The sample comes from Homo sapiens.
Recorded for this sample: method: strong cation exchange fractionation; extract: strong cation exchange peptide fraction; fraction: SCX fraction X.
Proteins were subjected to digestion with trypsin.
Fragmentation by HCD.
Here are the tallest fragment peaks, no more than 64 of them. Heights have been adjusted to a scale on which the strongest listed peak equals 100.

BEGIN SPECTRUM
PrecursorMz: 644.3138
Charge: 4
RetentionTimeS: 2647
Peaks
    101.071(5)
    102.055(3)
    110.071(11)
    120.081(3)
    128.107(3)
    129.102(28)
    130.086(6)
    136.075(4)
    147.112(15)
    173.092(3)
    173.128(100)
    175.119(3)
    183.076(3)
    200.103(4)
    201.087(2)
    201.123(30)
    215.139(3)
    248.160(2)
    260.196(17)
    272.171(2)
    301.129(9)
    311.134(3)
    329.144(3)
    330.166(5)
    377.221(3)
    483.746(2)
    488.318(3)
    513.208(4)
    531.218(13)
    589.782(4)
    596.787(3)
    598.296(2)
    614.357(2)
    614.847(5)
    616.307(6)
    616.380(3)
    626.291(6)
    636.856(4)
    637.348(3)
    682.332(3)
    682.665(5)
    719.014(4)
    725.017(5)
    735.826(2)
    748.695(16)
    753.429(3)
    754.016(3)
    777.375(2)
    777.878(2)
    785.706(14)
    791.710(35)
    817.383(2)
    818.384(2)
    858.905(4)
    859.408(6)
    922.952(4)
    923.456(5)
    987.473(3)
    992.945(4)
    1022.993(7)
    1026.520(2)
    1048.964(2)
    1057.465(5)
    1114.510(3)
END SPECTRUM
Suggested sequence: SLEAQAEKYSQKEDRYEEEIK selected as M+1
Conf.: 90%
Chemical formula: C110H173N29O42 | Monoisotopic mass: 2572.2293 Da | Bonds covered: 11 of 20 | Protein: Tropomyosin alpha-1 chain (TPM1, P09493) | Residues: 206-226 | Organism: Homo sapiens
Marked peaks: 101.071: immonium Q, 102.055: immonium E, 129.102: y1-H2O, 130.086: y1-NH3, 136.075: immonium Y, 147.112: y1, 173.092: int. EA-CO, 173.128: a2, 183.076: int. EA-H2O, 200.103: int. AQ, 201.087: int. EA, 201.123: b2, 260.196: y2, 311.134: int. EAQ-H2O, 329.144: int. EAQ, 330.166: b3, 483.746: y7^2+, 682.332: y16^3+, 682.665: y16^3+ isotope, 725.017: y17^3+, 748.695: y18^3+, 777.375: y12^2+, 777.878: y12^2+ isotope, 791.710: y19^3+, 858.905: y13^2+, 859.408: y13^2+ isotope, 922.952: y14^2+, 923.456: y14^2+ isotope, 987.473: y15^2+, 1022.993: y16^2+